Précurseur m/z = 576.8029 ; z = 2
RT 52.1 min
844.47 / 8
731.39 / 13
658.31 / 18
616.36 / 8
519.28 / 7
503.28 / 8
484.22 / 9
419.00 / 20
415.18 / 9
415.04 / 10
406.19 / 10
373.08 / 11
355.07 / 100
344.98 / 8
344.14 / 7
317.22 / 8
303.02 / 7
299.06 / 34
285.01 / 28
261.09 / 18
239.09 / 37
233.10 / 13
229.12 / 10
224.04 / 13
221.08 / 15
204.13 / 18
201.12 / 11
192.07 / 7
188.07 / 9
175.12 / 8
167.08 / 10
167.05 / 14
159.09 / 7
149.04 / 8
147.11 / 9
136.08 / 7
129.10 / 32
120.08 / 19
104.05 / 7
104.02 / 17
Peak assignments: 129.10 y1-H2O | 120.08 immonium F | 261.09 b2 | 204.13 y2 | 233.10 a2 | 406.19 y4 | 147.11 y1 | 104.05 immonium M | 519.28 y5
Peptide: MELFLLSN[Deamidated]GK
ID confidence: 80%
Precursor neutral mass: 1151.591 Da

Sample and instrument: Protease for the digest: trypsin. These spectra were measured on Q Exactive HF.